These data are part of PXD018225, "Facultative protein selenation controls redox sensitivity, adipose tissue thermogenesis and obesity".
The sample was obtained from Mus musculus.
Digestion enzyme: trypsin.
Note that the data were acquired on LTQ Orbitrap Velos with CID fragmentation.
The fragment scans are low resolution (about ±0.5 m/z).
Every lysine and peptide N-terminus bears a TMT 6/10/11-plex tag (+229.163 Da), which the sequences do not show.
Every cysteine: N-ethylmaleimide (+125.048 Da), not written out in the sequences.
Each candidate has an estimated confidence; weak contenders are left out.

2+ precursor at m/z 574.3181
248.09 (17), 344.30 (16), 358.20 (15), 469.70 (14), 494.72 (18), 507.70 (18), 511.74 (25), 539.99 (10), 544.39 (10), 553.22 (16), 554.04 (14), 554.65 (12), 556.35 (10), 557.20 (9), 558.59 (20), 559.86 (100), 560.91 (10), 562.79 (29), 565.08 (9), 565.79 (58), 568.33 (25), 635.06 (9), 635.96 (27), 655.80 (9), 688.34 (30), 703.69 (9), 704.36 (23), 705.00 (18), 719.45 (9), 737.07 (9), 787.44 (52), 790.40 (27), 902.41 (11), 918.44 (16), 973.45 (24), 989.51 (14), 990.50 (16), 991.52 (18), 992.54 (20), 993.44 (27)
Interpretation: QAMQVWR
Certainty: high, 99%
Chemical formula: C48[13C]4H83N14[15N]O12S
Calculated mass: 1146.6171 Da
Bonds covered: 5 of 6
Protein match: Pentatricopeptide repeat-containing protein 1, mitochondrial (Ptcd1, Q8C2E4)
Location: 300-306
Organism: Mus musculus
Order not shown by the fragments: M3-Q4
Peak assignments:
248.09 17 none
344.30 16 none
358.20 15 b1
469.70 14 none
494.72 18 none
507.70 18 none
511.74 25 none
539.99 10 none
544.39 10 none
553.22 16 none
554.04 14 none
554.65 12 none
556.35 10 none
557.20 9 none
558.59 20 none
559.86 100 none
560.91 10 none
562.79 29 none
565.08 9 none
565.79 58 none
568.33 25 none
635.06 9 none
635.96 27 none
655.80 9 none
688.34 30 b4
703.69 9 none
704.36 23 none
705.00 18 none
719.45 9 y5
737.07 9 none
787.44 52 b5
790.40 27 y6
902.41 11 none
918.44 16 none
973.45 24 b6
989.51 14 none
990.50 16 none
991.52 18 none
992.54 20 none
993.44 27 none